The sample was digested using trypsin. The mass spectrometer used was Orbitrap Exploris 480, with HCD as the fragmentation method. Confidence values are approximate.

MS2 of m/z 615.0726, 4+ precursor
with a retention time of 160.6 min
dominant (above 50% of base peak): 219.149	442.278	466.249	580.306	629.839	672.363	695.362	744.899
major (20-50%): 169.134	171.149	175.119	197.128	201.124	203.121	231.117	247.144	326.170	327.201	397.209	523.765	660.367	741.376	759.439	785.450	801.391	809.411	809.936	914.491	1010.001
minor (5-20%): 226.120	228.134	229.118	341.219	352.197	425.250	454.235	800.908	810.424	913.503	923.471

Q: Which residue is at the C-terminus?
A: Arginine, i.e. R.

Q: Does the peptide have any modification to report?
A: No, there is none to report.

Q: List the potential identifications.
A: VVQLGDEVEVMVLDIDEDKRR
P(correct): 0.99
Runners-up: none

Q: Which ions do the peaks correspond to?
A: 171.149: a2, 175.119: y1, 201.124: internal-EV-CO, 203.121: internal-VM-CO, 228.134: internal-VQ, 229.118: internal-EV, 231.117: internal-VM, 327.201: b3, 341.219: internal-VQL, 352.197: y5(2+), 466.249: y7(2+), 523.765: y8(2+), 580.306: y9(2+), 629.839: y10(2+), 695.362: y11(2+), 741.376: b7, 744.899: y12(2+), 800.908: y13-NH3(2+), 801.391: y6-NH3, 809.411: y13(2+), 923.471: y15(2+)

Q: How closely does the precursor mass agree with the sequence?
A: The error is +1.3 ppm, given a calculated m/z of 615.0718.